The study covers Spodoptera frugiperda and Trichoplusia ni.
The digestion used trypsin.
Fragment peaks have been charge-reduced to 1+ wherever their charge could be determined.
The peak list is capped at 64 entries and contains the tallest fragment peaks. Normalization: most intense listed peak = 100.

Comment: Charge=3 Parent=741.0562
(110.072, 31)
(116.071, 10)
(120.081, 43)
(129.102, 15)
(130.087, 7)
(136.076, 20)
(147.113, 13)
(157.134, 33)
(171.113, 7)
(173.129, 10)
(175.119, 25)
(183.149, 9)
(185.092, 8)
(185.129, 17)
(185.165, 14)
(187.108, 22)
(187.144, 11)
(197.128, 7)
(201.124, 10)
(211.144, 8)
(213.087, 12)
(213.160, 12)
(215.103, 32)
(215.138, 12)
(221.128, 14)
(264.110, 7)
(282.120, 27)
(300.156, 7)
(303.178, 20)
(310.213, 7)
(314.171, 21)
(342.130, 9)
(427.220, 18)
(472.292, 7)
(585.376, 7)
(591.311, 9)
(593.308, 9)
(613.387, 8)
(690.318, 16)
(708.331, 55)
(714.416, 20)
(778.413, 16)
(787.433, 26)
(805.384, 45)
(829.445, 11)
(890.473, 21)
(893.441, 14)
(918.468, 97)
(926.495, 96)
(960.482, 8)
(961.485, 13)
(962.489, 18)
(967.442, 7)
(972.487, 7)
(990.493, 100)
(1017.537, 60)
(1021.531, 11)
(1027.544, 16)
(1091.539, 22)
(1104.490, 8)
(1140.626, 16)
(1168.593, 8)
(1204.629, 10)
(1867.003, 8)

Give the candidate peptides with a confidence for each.
1. SGHPTLDPLVLTPDEIM(+15.99)TIR - 99%

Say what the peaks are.
990.493 y8; 918.468 b9; 926.495 y8-CH4SO; 1017.537 b10; 708.331 b7; 805.384 b8; 110.072 Imm-H; 282.120 b3; 175.119 y1; 1091.539 y9; 890.473 a9; 714.416 y6-CH4SO; 427.220 internal PTLD; 1140.626 y10-CH4SO; 778.413 y6; 1027.544 y9-CH4SO; 690.318 b7-H2O; 185.165 internal LV-CO; 893.441 y7; 215.138 internal TL; 213.087 internal DP; 213.160 internal LV; 829.445 y7-CH4SO; 187.144 internal TL-CO; 1204.629 y10; 342.130 internal PDE; 183.149 internal PL-CO; 593.308 b6; 211.144 internal PL; 185.092 internal DP-CO; 585.376 y5-CH4SO; 972.487 y8-H2O; 264.110 b3-H2O; 310.213 internal PLV; 197.128 internal TL-H2O; 472.292 y4-CH4SO

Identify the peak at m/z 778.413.
m/z 778.413: y6, the last 6 residues (EIMTIR), charge 1+.

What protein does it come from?
SFRICE_000122 (SFRICE_000122, A0A2H1W230, Spodoptera frugiperda), residues 105 to 124 (not unique: other genes encoding it, 2).

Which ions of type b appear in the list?
b3, b6, b7, b8, b9 and b10.